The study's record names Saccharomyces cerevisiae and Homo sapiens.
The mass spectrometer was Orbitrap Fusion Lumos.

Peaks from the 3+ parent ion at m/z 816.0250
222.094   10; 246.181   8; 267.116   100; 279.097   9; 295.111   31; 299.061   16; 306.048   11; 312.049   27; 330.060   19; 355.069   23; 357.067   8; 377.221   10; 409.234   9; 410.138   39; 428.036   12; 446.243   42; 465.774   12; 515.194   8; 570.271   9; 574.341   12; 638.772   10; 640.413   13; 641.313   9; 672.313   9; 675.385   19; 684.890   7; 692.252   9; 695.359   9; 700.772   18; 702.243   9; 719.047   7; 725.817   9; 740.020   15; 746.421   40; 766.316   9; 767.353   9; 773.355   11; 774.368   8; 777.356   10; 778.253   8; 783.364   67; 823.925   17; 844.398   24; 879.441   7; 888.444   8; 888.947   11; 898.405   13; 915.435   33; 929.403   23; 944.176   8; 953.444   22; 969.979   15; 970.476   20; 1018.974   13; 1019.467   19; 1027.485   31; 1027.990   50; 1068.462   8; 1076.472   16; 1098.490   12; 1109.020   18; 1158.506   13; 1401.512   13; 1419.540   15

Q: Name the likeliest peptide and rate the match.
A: MYDYEEKEESNLAATKS[Phospho]MVK (near certain)

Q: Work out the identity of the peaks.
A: y2+ (246.181), a2+ (267.116), int YD (279.097), b2+ (295.111), y3+ (377.221), y8-H3PO4++ (409.234), b3+ (410.138), y4-H3PO4+ (446.243), y9-H3PO4++ (465.774), y5-H3PO4+ (574.341), y5+ (672.313), y6-H3PO4+ (675.385), y13-H3PO4++ (695.359), b11-H2O++ (700.772), b5+ (702.243), y7-H3PO4+ (746.421), b12++ (766.316), y6+ (773.355), y6+ isotope (774.368), precursor-H3PO4+++ (783.364), y15-H3PO4++ (823.925), y7+ (844.398), y16-H3PO4++ (888.444), y16-H3PO4++ isotope (888.947), y8-NH3+ (898.405), y8+ (915.435), y17-H3PO4++ (969.979), y17-H3PO4++ isotope (970.476), y17++ (1018.974), y17++ isotope (1019.467), y18-H3PO4++ (1027.485), y18-H3PO4++ isotope (1027.990), y18++ (1076.472), y19-H3PO4++ (1109.020), b11-NH3+ (1401.512)

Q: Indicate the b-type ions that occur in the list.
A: b2, b3, b5 and b12.

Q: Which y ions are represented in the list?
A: y2, y3, y5, y6, y7, y8, y17 and y18.

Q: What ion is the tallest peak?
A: The peak at m/z 267.116 comes from a2+, that is, the first 2 residues (MY), charge 1+, minus CO.